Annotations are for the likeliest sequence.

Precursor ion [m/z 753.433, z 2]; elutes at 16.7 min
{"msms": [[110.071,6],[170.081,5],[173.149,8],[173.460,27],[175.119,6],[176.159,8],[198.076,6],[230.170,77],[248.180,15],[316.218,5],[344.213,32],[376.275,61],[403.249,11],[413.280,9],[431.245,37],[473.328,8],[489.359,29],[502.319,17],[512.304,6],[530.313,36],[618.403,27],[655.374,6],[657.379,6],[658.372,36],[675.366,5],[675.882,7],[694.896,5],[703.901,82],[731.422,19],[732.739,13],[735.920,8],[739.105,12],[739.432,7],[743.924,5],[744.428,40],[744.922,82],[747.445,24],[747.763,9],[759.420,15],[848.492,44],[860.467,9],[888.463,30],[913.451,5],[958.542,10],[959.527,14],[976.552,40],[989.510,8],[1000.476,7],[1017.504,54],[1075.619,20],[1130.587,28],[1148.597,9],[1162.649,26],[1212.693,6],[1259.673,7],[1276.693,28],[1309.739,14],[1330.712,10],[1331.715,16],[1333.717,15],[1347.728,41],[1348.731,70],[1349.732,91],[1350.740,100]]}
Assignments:
  230.17 intact tag
  316.22 a(1)
  344.21 b(1)
  376.28 y(1)
  403.25 a(2)
  431.25 b(2)
  489.36 y(2)
  502.32 a(3)
  512.30 b(3)-H2O
  530.31 b(3)
  618.40 y(3)
  658.37 b(4)
  731.42 a(5)
  744.43 precursor-H2O++
  744.92 precursor-NH3++
  747.45 y(4)
  759.42 b(5)
  848.49 y(5)
  860.47 a(6)
  888.46 b(6)
  958.54 y(6)-H2O
  959.53 y(6)-NH3
  976.55 y(6)
  989.51 a(7)
  1000.48 b(7)-NH3
  1017.50 b(7)
  1075.62 y(7)
  1130.59 b(8)
  1162.65 y(8)
Top hit: (+229.16)-NSVQTEEIK(+229.16)
Certainty: 0.99
Alternatives: none
Modifications: a TMT 6/10/11-plex tag on the N-terminus and a TMT 6/10/11-plex tag on K9; Formula: C59[13C]8H114N14[15N]2O22; Calculated monoisotopic mass: 1504.8503 Da; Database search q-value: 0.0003; Protein: Dynein axonemal heavy chain 1 (DNAH1, Q9P2D7); Species: Homo sapiens; Order taken from the database: none

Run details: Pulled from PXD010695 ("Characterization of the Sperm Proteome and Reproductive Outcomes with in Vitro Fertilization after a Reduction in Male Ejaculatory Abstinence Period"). Sampled organism(s): Homo sapiens. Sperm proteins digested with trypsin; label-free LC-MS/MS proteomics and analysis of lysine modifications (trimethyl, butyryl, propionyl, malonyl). Sample conditions: material: sperm from semen; clinical group: normal. Proteolysis was carried out with trypsin. The measurements used Orbitrap Fusion as the mass spectrometer and HCD for fragmentation.